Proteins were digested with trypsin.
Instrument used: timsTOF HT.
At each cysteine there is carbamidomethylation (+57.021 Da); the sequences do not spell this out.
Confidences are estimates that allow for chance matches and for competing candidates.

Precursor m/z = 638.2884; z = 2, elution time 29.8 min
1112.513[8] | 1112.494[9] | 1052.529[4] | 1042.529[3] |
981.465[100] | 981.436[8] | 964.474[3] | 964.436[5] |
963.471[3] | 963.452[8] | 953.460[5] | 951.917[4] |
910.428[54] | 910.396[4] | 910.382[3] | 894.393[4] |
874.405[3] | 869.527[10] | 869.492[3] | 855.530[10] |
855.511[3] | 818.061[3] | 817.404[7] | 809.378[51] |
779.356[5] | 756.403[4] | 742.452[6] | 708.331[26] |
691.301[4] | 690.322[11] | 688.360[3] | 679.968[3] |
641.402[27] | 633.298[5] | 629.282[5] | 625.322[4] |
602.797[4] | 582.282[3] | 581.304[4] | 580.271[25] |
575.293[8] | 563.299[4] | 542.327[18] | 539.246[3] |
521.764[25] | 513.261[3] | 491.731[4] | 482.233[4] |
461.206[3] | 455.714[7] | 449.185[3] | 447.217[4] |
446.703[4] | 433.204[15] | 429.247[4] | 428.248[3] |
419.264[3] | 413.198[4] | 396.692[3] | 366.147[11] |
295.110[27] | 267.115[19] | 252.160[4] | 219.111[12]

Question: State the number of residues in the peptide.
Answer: Number of residues: 10.

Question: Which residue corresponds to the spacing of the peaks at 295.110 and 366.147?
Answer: The difference is 71.037, which corresponds to alanine (A), residue mass 71.037.

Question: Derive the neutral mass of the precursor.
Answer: 1274.562 Da; that is (m/z − 1.00728) times 2.

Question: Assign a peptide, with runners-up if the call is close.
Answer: YMATTQFEER (0.99)

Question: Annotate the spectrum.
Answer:
433.204 y3
580.271 y4
708.331 y5
809.378 y6
910.428 y7
455.714 y7 2+
981.465 y8
1112.513 y9
295.110 b2
366.147 b3
690.322 y5-H2O
691.301 y5-NH3
963.452 y8-H2O
964.436 y8-NH3
482.233 y8-H2O 2+
449.185 b4-H2O
267.115 a2
629.282 precursor-H2O 2+

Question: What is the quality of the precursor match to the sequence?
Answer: A theoretical m/z of 638.2873 puts the error at +1.7 ppm.

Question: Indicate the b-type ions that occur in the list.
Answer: b2 and b3.

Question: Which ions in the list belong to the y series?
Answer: y3, y4, y5, y6, y7, y8 and y9.

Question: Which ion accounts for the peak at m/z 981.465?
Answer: The annotation at m/z 981.465 is y8, which stands for the last 8 residues (ATTQFEER), charge 1+.